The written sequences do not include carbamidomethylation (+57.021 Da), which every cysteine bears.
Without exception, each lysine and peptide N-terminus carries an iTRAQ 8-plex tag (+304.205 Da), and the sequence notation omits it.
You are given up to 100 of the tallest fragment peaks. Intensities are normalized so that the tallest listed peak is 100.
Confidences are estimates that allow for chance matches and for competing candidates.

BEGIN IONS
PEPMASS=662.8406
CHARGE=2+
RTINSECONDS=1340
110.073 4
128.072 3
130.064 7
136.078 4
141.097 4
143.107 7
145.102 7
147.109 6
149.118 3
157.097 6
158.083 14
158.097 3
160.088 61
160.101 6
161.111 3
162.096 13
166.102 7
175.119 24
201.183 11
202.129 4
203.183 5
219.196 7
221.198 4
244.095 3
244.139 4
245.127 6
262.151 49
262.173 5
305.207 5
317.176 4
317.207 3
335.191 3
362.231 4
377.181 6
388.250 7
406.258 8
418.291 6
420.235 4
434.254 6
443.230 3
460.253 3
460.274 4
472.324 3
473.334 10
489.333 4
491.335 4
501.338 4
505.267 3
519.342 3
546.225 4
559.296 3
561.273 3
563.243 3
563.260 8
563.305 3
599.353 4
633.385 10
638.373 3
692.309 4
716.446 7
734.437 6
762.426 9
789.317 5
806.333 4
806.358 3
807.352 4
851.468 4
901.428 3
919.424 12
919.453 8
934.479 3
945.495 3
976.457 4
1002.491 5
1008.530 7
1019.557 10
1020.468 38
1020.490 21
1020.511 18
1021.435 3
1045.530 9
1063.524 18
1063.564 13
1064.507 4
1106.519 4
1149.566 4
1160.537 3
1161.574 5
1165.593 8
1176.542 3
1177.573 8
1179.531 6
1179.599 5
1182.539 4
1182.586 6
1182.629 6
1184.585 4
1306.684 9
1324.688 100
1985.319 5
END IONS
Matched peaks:
175.119: y1 +R
262.151: y2 +S
377.181: y3 +D
563.260: y4 +W
692.309: y5 +E
806.333: y6 +N
919.424: y7 +L
406.258: b1 +T
519.342: b2 +L
633.385: b3 +N
762.426: b4 +E
1063.524: b6 +WD
244.139: y2-H2O
245.127: y2-NH3
546.225: y4-NH3
789.317: y6-NH3
901.428: y7-H2O
501.338: b2-H2O
1045.530: b6-H2O
734.437: a4
Best match: TLNEWDSR
Probability correct: 0.99
Also possible: nothing close
Modified residues: only the fixed ones; Formula: C50[13C]7H89N16[15N]O19; Calculated mass: 1323.6726 Da; Explained intensity: 24%; Bond coverage: 7 of 7; Protein's organism: Mus musculus; Precursor neutral mass: 1323.667 Da

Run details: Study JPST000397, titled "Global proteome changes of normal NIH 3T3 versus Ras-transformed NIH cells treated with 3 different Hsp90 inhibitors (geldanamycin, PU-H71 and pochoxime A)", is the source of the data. Sample from Mus musculus. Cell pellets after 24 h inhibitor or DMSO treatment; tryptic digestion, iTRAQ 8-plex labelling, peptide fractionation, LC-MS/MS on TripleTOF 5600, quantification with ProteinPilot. Conditions of this sample: material: cultured fibroblast cells; time: 24 h treatment; medium: DMEM with 10% fetal bovine serum; mixed in run: normal NIH-3T3 and Ras-transformed NIH-3T3 cells treated with vehicle (DMSO), geldanamycin, PU-H71 or pochoxime A. Digestion: trypsin. Mass spectrometer used: TripleTOF 5600.